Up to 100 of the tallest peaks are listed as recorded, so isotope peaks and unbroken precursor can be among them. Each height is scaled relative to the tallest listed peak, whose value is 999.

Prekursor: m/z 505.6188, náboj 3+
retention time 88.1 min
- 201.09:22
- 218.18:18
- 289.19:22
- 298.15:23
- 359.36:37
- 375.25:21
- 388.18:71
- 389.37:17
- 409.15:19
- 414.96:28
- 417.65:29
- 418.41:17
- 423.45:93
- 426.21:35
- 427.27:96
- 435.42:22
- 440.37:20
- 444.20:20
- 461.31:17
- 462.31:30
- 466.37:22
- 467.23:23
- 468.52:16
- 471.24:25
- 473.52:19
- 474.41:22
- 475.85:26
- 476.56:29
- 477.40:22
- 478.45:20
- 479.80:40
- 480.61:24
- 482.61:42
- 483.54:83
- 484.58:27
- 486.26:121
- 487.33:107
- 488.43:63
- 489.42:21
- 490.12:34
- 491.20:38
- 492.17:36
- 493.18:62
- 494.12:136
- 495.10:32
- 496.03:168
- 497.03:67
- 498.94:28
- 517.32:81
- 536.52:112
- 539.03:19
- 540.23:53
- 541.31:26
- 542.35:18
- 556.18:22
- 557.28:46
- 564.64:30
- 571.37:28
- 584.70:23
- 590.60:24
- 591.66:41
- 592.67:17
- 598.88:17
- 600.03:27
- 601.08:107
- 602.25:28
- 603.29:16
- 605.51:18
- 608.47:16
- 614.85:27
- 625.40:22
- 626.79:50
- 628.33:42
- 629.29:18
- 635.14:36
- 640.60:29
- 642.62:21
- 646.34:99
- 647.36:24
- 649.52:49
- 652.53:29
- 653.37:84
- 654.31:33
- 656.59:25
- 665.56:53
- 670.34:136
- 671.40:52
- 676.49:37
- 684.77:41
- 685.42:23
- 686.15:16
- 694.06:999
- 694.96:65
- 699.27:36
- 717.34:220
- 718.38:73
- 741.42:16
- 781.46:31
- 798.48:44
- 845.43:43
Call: KGEELLKAEEVAAK
Estimated confidence: 99%
Next best: -
Chemical formula: C66H115N17O23 | Monoisotopic mass: 1513.8352 Da | Precursor error: -0.4 ppm | Intensity explained: 46% | Bond coverage: 10 of 13
Matched peaks:
y3: 289.19
y4: 388.18
y4 13C: 389.37
y8(2+): 423.45
y5: 517.32
y10(2+): 536.52
b5: 557.28
y11(2+): 601.08
y6-H2O: 628.33
y6-H2O 13C: 629.29
y6: 646.34
y6 13C: 647.36
b6-NH3: 653.37
b6-NH3 13C: 654.31
b6: 670.34
b6 13C: 671.40
y13(2+): 694.06
y7: 717.34
y7 13C: 718.38
b7: 798.48
y8: 845.43

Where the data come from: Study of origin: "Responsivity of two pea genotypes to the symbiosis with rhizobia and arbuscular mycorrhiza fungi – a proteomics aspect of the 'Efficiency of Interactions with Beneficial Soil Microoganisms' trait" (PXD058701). The sample was taken from Lathyrus oleraceus. Recorded for this sample: strain: k-8274 (cv. Vendevil, highly responsive); material: root; treatment: Rhizobium leguminosarum bv. viciae RCAM 1026 + arbuscular mycorrhizal fungi; time: 4 weeks growth; medium: non-sterile soil. The digest was prepared with trypsin. Fragmentation was carried out by CID, with LTQ Orbitrap as the instrument. Fragment tolerance: 0.5 m/z.